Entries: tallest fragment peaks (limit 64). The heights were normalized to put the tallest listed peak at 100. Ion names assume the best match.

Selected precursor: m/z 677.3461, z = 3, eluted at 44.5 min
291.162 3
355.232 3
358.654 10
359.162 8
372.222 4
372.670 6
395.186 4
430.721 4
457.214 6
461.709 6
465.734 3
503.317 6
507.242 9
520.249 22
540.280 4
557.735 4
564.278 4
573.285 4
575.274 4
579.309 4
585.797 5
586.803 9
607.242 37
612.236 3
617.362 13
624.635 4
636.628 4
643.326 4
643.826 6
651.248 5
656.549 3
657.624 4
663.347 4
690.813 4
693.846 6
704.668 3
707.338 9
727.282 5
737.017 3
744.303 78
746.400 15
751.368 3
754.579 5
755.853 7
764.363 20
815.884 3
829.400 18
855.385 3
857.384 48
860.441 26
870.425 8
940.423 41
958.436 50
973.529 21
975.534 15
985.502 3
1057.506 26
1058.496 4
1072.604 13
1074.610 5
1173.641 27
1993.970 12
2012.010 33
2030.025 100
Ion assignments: 2030.025 = p; 744.303 = b6; 958.436 = b8; 857.384 = b7; 940.423 = b8-H2O; 607.242 = b5; 1173.641 = y11; 860.441 = y8; 1057.506 = b9; 520.249 = b9-H2O 2+; 973.529 = y9; 764.363 = b13 2+; 746.400 = y7; 1072.604 = y10; 617.362 = y6; 707.338 = b12 2+; 870.425 = b15 2+; 755.853 = b13-NH3 2+; 503.317 = y5; 585.797 = b10 2+; 727.282 = b6-NH3; 372.222 = y4-H2O; 430.721 = y8 2+; 291.162 = y3
Putative peptide: YDRGDHITVLNENIVSGK
Assignment confidence: 0.99
Chemical formula: C87H140N26O30
Calculated monoisotopic mass: 2029.0229 Da
Precursor error: -3.1 ppm
Explained intensity: 70%
Bonds covered: 10 of 17
Measured neutral mass: 2029.016 Da
Order taken from the database: Y1-D5, I14-V15, S16-K18

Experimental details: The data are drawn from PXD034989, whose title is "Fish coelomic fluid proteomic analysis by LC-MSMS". Digest: trypsin. The mass spectrometer used for acquisition was timsTOF Pro.